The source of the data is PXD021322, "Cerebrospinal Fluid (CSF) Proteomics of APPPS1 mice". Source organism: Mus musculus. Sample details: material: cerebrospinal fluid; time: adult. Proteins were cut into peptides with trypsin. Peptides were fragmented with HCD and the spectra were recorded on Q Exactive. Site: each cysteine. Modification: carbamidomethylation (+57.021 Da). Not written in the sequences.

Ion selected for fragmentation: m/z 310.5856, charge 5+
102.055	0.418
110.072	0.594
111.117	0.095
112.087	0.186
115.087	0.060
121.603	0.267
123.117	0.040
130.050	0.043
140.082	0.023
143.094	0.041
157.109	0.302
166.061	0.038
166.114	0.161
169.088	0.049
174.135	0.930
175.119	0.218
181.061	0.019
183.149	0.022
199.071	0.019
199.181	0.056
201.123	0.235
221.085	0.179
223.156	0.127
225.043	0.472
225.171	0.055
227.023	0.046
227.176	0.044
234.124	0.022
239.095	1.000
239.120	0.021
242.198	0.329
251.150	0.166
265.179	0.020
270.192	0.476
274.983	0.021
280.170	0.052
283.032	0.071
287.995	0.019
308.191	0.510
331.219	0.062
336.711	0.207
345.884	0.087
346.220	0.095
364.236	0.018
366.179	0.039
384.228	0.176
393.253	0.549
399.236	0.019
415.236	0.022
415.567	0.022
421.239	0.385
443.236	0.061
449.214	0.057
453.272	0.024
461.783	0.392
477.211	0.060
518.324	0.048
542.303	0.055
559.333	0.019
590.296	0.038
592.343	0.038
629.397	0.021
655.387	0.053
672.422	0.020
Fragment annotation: y1 = 175.12; y2 = 331.22; y2++ = 166.11; y4 = 559.33; y4++ = 280.17; y5 = 672.42; y5++ = 336.71; y6++ = 393.25; y7++ = 461.78; y7+++ = 308.19; y8++ = 518.32; y8+++ = 345.88; y9+++ = 384.23; b2 = 270.19; b3 = 399.24; y1-H2O = 157.11; y3-NH3 = 443.24; y4-NH3 = 542.30; y5-NH3 = 655.39; y7-NH3++ = 453.27; a2 = 242.20; int. LL-CO = 199.18; int. LH-CO = 223.16; int. LL = 227.18; int. LH = 251.15; int. LHL = 364.24; int. DLH = 366.18; imm(E) = 102.06; imm(H) = 110.07; imm(R-NH3) = 112.09; y8+++ iso1 = 346.22
First choice: RIEDLHLLVERR (confidence 99%)
Modifications: none; Molecular formula: C67H117N23O19; Calculated monoisotopic mass: 1547.8896 Da; Precursor error: +1.3 ppm; Share of listed intensity explained: 56%; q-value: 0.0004; Protein match: Autotaxin (Enpp2, Q9R1E6); Taxon: Mus musculus; Measured neutral mass: 1547.892 Da; Residues the ladder does not order: R1-I2, V9-E10